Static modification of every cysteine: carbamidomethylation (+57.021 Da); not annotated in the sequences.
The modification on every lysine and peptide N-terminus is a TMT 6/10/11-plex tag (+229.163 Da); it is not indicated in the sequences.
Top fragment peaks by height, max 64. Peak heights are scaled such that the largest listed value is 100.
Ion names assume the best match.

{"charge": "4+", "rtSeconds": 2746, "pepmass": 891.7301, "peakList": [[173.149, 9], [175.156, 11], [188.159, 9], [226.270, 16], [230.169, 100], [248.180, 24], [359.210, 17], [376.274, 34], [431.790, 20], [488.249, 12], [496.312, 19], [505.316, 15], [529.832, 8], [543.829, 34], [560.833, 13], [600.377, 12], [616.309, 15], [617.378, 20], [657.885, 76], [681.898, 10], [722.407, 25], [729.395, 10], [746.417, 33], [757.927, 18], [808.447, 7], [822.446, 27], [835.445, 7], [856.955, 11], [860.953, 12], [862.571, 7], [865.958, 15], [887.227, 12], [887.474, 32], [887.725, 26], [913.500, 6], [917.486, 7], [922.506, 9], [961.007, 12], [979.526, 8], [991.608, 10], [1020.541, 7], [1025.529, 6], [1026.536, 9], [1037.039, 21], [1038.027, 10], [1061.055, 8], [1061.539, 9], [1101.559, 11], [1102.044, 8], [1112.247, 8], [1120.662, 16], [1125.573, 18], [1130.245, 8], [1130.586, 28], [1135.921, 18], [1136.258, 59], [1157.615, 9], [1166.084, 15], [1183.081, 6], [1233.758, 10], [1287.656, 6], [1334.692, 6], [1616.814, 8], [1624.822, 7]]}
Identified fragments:
mz,ion
230.169,tag ion
359.210,b1
376.274,y1
431.790,y3²⁺
488.249,b2
496.312,y4²⁺
505.316,y2
543.829,b5²⁺
560.833,y5²⁺
600.377,b6²⁺
616.309,b3
617.378,y6²⁺
657.885,b7²⁺
681.898,y7²⁺
722.407,b8²⁺
729.395,b4
746.417,y8²⁺
757.927,b9²⁺
822.446,b10²⁺
856.955,b11-H2O²⁺
860.953,y10²⁺
862.571,y3
865.958,b11²⁺
887.227,parent-H2O⁴⁺
887.474,parent-NH3⁴⁺
887.725,parent-NH3⁴⁺ iso1
913.500,b12-H2O²⁺
917.486,y11²⁺
922.506,b12²⁺
961.007,y12²⁺
979.526,b13²⁺
991.608,y4
1020.541,b20³⁺
1025.529,y13²⁺
1037.039,b14²⁺
1061.055,y14²⁺
1101.559,b15²⁺
1120.662,y5
1125.573,y15²⁺
1166.084,b16²⁺
1183.081,y16²⁺
1233.758,y6
Putative peptide: EEQLKIDEAESLNDEELEEKEK - very high
Formula: C142[13C]16H259N31[15N]4O56 | Precursor mass error: -0.0 ppm | Matched intensity: 74% | Order not fixed by the main ion series: none

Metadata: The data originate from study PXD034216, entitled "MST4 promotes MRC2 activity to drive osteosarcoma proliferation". Biological source: Homo sapiens. Experimental condition: strain: SaOS-2; material: osteosarcoma cells; tmt mix: MST4 overexpression and empty vector control, three replicates each. Enzyme: trypsin. Instrument: Orbitrap Fusion; fragmentation: HCD.